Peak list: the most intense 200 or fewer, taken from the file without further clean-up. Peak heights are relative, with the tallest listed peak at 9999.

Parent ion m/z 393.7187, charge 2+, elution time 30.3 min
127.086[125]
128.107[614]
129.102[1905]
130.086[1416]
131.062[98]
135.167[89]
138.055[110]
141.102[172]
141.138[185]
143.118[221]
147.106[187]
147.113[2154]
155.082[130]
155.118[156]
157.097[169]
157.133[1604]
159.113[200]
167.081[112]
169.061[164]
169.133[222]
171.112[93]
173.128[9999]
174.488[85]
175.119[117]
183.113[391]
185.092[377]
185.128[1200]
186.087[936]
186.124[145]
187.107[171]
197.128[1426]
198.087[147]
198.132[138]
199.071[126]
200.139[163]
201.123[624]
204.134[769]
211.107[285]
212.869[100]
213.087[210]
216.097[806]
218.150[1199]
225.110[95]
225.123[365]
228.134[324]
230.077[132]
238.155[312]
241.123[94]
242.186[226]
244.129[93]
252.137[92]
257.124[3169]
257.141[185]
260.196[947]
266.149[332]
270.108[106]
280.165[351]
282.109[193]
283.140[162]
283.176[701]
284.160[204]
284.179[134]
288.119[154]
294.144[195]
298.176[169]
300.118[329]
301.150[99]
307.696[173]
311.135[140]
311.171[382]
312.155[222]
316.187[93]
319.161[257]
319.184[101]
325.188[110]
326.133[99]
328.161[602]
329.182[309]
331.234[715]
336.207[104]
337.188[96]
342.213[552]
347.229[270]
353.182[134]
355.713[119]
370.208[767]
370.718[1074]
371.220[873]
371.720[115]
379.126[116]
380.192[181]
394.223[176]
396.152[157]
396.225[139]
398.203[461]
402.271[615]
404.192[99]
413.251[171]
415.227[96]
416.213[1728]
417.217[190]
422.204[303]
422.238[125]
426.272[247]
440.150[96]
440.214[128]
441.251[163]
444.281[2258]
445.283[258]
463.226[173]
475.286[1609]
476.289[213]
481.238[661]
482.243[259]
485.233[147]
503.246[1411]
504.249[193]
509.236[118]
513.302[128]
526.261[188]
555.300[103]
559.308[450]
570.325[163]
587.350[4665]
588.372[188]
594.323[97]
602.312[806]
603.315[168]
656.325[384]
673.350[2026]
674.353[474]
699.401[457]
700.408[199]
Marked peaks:
- 147.113: y1
- 673.350: y7
- 129.102: y1-H2O
- 416.213: y4
- 157.133: a2
- 130.086: y1-NH3
- 503.246: y5
- 185.128: b2
- 602.312: y6
- 204.134: y2
- 674.353: y7 isotope
- 398.203: y4-H2O
- 656.325: y7-NH3
- 266.149: int. VSP-H2O
- 300.118: int. SPD
- 319.161: y3
- 284.160: int. VSP
- 504.249: y5 isotope
- 282.109: int. SPD-H2O
- 417.217: y4 isotope
- 187.107: y2-NH3
- 603.315: y6 isotope
- 485.233: y5-H2O
- 186.124: y2-H2O
- 270.108: int. PDG
- 301.150: y3-H2O
Sequence: LAVSPDGK, high
Calculated mass: 785.4283 Da | Error: -6.9 ppm | Intensity explained: 27% | Bonds covered: 7 of 7 | Measured neutral mass: 785.423 Da

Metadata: Taxonomy: Marchantia polymorpha. Digestion enzyme: trypsin. Acquisition details: instrument Orbitrap Exploris 480, fragmentation HCD.